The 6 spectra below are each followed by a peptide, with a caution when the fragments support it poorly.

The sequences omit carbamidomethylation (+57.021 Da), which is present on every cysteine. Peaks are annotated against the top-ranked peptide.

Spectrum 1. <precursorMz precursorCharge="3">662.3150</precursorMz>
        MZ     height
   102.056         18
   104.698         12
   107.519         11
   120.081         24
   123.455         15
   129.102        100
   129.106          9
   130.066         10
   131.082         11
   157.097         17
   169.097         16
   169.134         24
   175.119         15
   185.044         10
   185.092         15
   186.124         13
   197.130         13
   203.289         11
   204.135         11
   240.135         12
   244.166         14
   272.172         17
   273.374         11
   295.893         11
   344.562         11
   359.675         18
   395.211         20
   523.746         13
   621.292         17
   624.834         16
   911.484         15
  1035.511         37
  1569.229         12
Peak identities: no assignments
Proposed peptides: unidentified
Neutral mass: 1983.923 Da

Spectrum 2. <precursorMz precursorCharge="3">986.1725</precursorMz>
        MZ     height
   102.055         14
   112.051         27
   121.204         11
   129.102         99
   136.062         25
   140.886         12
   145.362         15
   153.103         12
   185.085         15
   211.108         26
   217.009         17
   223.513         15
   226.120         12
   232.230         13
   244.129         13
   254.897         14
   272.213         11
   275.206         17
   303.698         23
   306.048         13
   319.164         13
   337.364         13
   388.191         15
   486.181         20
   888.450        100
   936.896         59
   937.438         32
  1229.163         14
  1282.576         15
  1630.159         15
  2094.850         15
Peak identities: no assignments
Proposed peptides: no confident match
Neutral mass: 2955.496 Da

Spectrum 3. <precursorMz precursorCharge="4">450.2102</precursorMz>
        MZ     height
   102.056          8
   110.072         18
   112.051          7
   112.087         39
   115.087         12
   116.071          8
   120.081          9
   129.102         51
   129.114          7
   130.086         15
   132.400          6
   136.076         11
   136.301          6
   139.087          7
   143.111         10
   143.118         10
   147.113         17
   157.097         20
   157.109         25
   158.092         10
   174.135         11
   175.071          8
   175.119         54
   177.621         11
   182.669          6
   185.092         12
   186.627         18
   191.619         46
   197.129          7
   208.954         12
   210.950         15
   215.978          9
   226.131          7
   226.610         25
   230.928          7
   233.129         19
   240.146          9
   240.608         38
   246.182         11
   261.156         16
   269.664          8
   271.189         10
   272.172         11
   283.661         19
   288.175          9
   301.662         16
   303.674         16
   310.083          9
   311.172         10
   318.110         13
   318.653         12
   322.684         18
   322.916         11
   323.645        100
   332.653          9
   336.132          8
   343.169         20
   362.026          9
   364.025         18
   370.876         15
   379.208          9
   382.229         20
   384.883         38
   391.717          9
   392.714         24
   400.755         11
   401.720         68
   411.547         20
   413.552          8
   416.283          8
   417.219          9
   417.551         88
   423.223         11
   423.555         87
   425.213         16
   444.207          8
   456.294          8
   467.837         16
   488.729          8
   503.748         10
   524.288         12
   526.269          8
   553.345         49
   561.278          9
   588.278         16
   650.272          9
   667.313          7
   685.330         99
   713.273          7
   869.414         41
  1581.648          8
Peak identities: no assignments
Proposed peptides: unidentified
Neutral mass: 1796.812 Da

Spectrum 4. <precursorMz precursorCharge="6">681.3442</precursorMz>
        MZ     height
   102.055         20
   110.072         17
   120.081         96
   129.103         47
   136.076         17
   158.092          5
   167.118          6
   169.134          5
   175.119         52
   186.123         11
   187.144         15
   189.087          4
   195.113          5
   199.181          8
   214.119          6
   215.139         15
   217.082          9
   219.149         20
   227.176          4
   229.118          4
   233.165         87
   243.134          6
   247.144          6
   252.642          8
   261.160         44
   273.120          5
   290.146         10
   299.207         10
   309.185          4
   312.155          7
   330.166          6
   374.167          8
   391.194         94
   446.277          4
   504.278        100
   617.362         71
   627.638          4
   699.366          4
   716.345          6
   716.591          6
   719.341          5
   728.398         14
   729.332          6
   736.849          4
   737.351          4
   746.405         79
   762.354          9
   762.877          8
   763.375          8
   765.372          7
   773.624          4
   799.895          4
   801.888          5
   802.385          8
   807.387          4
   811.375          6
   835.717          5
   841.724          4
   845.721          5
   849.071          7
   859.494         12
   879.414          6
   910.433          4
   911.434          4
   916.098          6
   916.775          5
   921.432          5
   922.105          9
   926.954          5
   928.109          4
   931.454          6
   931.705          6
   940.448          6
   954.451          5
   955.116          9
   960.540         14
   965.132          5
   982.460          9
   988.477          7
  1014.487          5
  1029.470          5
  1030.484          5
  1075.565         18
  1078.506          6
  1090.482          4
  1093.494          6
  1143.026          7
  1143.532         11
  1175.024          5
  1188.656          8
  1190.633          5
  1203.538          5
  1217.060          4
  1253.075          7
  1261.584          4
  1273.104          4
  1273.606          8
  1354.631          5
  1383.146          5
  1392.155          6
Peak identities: no assignments
Proposed peptides: unidentified
Neutral mass: 4082.022 Da

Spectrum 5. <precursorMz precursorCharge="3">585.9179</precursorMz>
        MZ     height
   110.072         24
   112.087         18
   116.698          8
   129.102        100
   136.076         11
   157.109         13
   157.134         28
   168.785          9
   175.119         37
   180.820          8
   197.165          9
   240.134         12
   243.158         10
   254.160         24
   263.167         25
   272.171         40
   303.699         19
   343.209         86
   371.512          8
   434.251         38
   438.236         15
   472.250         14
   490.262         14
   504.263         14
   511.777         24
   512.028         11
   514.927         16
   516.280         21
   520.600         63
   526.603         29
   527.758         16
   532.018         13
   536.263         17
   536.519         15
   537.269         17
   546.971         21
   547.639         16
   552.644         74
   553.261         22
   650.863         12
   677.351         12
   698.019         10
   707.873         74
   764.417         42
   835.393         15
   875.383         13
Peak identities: no assignments
Proposed peptides: unknown
Neutral mass: 1754.732 Da

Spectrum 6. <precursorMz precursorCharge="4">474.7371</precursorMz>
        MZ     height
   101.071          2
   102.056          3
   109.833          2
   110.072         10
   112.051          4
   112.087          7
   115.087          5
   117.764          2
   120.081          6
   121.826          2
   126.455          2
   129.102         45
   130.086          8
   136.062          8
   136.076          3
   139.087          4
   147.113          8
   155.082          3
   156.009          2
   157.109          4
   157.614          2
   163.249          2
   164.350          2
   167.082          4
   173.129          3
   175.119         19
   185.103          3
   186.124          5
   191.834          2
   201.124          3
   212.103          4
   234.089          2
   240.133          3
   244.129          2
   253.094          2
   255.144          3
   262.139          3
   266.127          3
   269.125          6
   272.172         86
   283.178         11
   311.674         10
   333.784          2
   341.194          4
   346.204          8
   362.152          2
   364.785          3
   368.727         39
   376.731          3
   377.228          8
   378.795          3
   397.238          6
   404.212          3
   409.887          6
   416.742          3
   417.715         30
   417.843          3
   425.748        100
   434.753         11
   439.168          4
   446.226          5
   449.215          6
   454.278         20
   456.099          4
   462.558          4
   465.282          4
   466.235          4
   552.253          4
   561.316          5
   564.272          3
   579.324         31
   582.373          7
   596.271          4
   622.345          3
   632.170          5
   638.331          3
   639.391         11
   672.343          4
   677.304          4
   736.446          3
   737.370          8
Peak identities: no assignments
Proposed peptides: unassigned
Neutral mass: 1894.919 Da

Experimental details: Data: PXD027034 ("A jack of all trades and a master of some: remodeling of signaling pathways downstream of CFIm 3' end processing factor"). Source organism: Homo sapiens. Note that the instrument was Q Exactive HF.